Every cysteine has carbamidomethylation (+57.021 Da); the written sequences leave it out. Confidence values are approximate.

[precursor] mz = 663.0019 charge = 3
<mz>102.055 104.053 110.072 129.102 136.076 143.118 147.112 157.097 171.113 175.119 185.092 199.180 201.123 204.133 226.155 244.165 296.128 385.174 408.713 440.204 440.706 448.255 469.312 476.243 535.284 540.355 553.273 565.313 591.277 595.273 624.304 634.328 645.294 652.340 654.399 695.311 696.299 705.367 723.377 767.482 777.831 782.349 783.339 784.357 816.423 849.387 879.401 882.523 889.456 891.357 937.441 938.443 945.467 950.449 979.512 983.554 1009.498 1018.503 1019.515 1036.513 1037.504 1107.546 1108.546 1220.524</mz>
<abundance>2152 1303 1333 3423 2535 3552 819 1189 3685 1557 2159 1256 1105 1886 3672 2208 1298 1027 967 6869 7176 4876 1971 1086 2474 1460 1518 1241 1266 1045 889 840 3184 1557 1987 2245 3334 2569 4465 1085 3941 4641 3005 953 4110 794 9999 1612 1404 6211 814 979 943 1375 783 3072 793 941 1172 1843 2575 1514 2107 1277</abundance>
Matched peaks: 147.112 y1 +K; 244.165 y2 +P; 469.312 y4 +PK; 540.355 y5 +A; 654.399 y6 +N; 767.482 y7 +I; 983.554 y9 +TD; 645.294 b6; 891.357 b8 +MD; 1220.524 b11 +ITD; 129.102 y1-H2O; 226.155 y2-H2O; 102.055 immonium E; 104.053 immonium M
Possible identities: {"GRSESQMDITDINAPKPK": 0.99}
Formula: C82H139N25O30S
Matched intensity: 23%
Backbone bonds with an ion: 9 of 17
From protein: Neprilysin (Mme, Q61391)
Organism: Mus musculus
Order not fixed by the main ion series: G1-Q6, M7-D8, T10-D11, P15-K16
Further peaks fit a co-eluting peptide: VASVAHSAPSEAPSCSPFGK, 3+, precursor 662.65. Ions: 171.113 b2; 204.133 y2; 448.255 y4; 535.284 y5; 565.313 b6; 652.340 b7; 723.377 b8; 782.349 y7; 879.401 y8; 1036.513 b11; 1107.546 b12

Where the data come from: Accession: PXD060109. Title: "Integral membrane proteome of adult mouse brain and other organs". Sample from Mus musculus. Recorded for this sample: genotype: wild type; material: intestine; extract: integral membrane fraction (carbonate-extracted); time: adult. Proteins were cut into peptides with trypsin.